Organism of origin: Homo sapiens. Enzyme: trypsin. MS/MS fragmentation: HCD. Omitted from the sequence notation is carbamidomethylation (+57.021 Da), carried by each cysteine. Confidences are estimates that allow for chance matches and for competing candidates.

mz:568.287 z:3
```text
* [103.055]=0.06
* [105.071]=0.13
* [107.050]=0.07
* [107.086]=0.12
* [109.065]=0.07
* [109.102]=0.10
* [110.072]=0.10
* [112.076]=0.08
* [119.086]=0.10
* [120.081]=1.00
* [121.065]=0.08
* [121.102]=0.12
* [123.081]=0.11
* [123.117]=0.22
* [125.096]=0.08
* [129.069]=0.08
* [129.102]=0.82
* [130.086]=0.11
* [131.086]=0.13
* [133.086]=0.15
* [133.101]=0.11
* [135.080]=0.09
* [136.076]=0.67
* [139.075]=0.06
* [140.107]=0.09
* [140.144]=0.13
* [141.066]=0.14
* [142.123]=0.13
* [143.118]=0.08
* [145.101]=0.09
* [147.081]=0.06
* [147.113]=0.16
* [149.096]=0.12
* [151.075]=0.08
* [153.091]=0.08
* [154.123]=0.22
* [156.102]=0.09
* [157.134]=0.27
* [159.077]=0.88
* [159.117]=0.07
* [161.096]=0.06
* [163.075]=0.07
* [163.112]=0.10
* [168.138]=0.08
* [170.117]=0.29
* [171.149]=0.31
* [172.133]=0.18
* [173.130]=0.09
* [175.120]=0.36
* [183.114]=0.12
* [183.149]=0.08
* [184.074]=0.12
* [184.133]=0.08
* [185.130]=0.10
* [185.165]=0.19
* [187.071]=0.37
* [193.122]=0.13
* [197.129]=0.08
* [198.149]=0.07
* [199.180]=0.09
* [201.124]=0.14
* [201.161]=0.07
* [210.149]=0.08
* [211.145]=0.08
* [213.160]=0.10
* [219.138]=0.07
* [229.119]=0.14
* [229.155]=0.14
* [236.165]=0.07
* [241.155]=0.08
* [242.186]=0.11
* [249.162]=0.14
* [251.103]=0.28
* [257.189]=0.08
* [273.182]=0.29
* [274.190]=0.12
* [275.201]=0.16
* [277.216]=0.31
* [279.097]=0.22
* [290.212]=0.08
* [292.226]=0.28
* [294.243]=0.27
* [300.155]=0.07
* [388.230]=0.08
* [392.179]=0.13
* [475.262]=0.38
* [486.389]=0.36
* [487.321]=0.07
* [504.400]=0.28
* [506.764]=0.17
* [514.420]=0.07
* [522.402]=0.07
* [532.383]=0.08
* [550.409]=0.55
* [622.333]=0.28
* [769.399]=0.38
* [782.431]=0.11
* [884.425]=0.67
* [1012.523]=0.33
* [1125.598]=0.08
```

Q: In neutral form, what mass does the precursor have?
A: Mass (neutral) 1701.839 Da, computed as (m/z − 1.00728) × 3.

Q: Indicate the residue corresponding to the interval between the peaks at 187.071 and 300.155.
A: A difference of 113.084 is observed; it matches leucine or isoleucine (L/I), residue mass 113.084.

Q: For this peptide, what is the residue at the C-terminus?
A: Arginine [R].

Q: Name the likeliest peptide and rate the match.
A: {"DALDYLKDFFSNVR": "99%"}

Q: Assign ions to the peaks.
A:
  175.120 y1+
  274.190 y2+
  388.230 y3+
  475.262 y4+
  622.333 y5+
  769.399 y6+
  884.425 y7+
  1012.523 y8+
  506.764 y8++
  1125.598 y9+
  187.071 b2+
  300.155 b3+
  159.077 a2+
  392.179 internal-LDY
  120.081 imm F
  136.076 imm Y

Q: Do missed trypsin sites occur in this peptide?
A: 1: after K7.

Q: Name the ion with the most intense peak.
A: At m/z 120.081: imm F, corresponding to the immonium ion of phenylalanine.